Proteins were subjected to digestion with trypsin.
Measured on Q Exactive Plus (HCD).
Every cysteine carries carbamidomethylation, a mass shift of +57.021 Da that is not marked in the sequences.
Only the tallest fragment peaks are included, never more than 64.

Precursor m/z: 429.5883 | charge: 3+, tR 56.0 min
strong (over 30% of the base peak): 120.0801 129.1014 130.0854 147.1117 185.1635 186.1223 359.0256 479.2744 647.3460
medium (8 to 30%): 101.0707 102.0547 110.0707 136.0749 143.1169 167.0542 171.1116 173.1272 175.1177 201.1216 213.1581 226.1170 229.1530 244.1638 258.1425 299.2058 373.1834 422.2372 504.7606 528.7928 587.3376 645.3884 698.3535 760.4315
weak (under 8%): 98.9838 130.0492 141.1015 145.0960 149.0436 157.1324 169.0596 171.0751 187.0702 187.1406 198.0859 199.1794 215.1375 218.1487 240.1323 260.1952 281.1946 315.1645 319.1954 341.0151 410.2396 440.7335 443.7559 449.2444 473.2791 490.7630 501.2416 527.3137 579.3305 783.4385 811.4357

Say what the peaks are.
101.0707 [imm(Q)]; 120.0801 [imm(F)]; 129.1014 [y1-H2O]; 130.0854 [y1-NH3]; 147.1117 [y1]; 185.1635 [a2]; 213.1581 [b2]; 258.1425 [y2-NH3]; 299.2058 [int GKI]; 315.1645 [int Q(deam)GK]; 373.1834 [int PQF]; 422.2372 [y3]; 473.2791 [y8 2+]; 501.2416 [int PQFQ]; 527.3137 [b5]; 587.3376 [y10 2+]; 647.3460 [y5]; 760.4315 [y6]

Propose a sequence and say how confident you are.
* IVQ(deam)GKIPQFQK | 0.95

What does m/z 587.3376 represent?
m/z 587.3376 represents y10 2+, namely the last 10 residues (VQGKIPQFQK), charge 2+.

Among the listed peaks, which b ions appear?
b2 and b5.

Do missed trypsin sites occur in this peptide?
Missed after K5; count 1.

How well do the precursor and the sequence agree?
m/z (calc) = 429.5871; error = +2.8 ppm.